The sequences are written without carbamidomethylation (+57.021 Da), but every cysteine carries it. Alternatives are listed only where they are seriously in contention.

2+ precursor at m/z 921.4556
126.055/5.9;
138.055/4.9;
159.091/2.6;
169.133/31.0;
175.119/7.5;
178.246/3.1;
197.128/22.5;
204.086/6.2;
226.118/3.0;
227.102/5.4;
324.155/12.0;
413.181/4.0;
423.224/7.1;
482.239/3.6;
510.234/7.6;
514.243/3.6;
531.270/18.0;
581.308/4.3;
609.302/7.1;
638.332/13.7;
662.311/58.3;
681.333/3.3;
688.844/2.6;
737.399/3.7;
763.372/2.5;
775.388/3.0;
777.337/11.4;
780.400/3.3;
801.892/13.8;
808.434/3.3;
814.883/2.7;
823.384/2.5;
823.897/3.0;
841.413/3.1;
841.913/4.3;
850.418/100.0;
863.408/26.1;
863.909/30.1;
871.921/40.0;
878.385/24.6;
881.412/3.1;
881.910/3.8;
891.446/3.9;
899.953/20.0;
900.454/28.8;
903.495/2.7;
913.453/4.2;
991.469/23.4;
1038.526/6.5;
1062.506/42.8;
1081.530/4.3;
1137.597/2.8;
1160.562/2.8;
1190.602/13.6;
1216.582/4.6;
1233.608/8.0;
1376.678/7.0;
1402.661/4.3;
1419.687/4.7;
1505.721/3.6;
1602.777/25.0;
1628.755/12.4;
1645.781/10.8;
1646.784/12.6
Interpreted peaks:
y1 +R	175.119
y4 +PQM	531.270
y5 +M	662.311
y6 +D	777.337
y7 +T	878.385
y8 +L	991.469
y9 +A	1062.506
y10 +K[+43.0058]	1233.608
y11 +W	1419.687
y13 +PE	1645.781
y14^2 +P	871.921
b2 +VP	197.128
b4 +PE	423.224
b5 +W	609.302
b6 +K[+43.0058]	780.400
y4-NH3	514.243
y10-NH3	1216.582
y11-NH3	1402.661
y13-NH3	1628.755
y13-NH3^2	814.883
y14-NH3^2	863.408
b6-NH3	763.372
a2	169.133
a5	581.308
int. PQ	226.118
int. PE	227.102
int. PPE	324.155
int. PEW	413.181
int. PPEW	510.234
int. PPEWK[+43.0058]	681.333
immonium W	159.091
y14-NH3^2 M+1	863.909
y13 M+1	1646.784
Best candidate: VPPEWK[+43.0058]ALTDMPQMR
Confidence: highly likely, 90%
Mods: carbamylation on K6
Calculated monoisotopic mass: 1840.8964 Da
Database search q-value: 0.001
Organism: Homo sapiens
Neutral mass: 1840.897 Da

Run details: Sample: Homo sapiens. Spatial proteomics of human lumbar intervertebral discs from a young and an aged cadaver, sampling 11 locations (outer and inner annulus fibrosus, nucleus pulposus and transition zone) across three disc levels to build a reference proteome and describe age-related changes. Conditions of this sample: material: intervertebral disc; extract: 4M guanidine hydrochloride extract, tryptic peptides; fraction: high pH reversed-phase fraction 2. Digestion protease: trypsin. Instrument used: Orbitrap Fusion Lumos. Fragmentation used: HCD.